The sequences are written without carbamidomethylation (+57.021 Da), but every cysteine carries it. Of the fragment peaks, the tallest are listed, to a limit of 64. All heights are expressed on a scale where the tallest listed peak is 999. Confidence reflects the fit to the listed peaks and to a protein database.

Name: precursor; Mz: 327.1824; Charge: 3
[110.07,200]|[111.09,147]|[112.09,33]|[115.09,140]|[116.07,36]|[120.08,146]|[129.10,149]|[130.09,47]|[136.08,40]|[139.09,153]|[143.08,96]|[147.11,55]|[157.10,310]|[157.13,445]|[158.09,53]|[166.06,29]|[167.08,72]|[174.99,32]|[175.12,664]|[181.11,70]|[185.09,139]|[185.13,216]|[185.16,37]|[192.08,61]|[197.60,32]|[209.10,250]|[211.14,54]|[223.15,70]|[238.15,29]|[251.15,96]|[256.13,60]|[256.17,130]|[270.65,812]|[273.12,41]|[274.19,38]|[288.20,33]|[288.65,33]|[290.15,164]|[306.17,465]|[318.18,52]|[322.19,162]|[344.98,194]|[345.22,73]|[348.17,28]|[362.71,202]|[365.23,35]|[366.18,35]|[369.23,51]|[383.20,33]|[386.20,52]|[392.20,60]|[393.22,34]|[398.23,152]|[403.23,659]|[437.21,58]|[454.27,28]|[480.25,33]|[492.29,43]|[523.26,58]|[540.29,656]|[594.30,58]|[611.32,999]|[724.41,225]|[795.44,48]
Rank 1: [Acetyl]-AAALAHLDR (0.99)
Modified residues: acetylation on the N-terminus; Calculated monoisotopic mass: 978.5247 Da; Precursor error: +0.7 ppm; Bonds covered: 7 of 8; Observed mass: 978.525 Da; Residues whose order the peaks leave open: A1-A2
What each peak is: 175.12 y1 | 290.15 y2 | 403.23 y3 | 540.29 y4 | 270.65 y4(2+) | 611.32 y5 | 306.17 y5(2+) | 724.41 y6 | 362.71 y6(2+) | 795.44 y7 | 398.23 y7(2+) | 185.09 b2 | 256.13 b3 | 158.09 y1-NH3 | 273.12 y2-NH3 | 386.20 y3-NH3 | 523.26 y4-NH3 | 594.30 y5-NH3 | 167.08 b2-H2O | 157.10 a2 | 115.09 AA-CO internal | 143.08 AA internal | 157.13 AL-CO internal | 181.11 AH-CO internal | 185.13 AL internal | 209.10 AH internal | 223.15 HL-CO internal | 251.15 HL internal | 256.17 AAL internal | 322.19 LAH internal | 366.18 HLD internal | 393.22 ALAH internal | 437.21 AHLD internal | 110.07 imm(H) | 112.09 imm(R-NH3)

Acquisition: The sample under study is from Homo sapiens. Sample details: clinical group: histologically normal; time: adult; material: gallbladder; extract: SDS-PAGE gel protein fractionation; method: gel fractionation, LTQ Orbitrap Elite; fraction: 09. Enzyme: trypsin. Fragmentation = HCD.